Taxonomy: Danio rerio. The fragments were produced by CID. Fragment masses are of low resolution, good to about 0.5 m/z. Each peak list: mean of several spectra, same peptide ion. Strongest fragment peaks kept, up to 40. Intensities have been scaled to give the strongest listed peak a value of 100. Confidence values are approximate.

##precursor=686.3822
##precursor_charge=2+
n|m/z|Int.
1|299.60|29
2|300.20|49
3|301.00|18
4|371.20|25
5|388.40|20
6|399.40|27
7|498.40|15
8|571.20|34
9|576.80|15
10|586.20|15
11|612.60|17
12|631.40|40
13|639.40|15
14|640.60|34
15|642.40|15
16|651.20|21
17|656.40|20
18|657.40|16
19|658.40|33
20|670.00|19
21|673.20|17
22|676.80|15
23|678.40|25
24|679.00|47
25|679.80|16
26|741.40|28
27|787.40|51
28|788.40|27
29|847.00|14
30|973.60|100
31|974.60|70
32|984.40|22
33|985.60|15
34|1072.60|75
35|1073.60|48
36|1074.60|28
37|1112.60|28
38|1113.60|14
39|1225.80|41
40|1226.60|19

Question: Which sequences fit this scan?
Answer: IWVWVGGWQIK, firm

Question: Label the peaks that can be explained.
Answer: b2 = 300.20, a3 or y3-NH3 = 371.20, y3 = 388.40, b3 = 399.40, y5 = 631.40, a5 = 656.40, b6 = 741.40, y7 = 787.40, y7 iso1 = 788.40, y8 = 973.60, y8 iso1 = 974.60, b8 = 984.40, b8 iso1 = 985.60, y9 = 1072.60, y9 iso1 = 1073.60, b9 = 1112.60, b9 iso1 = 1113.60, b10 = 1225.80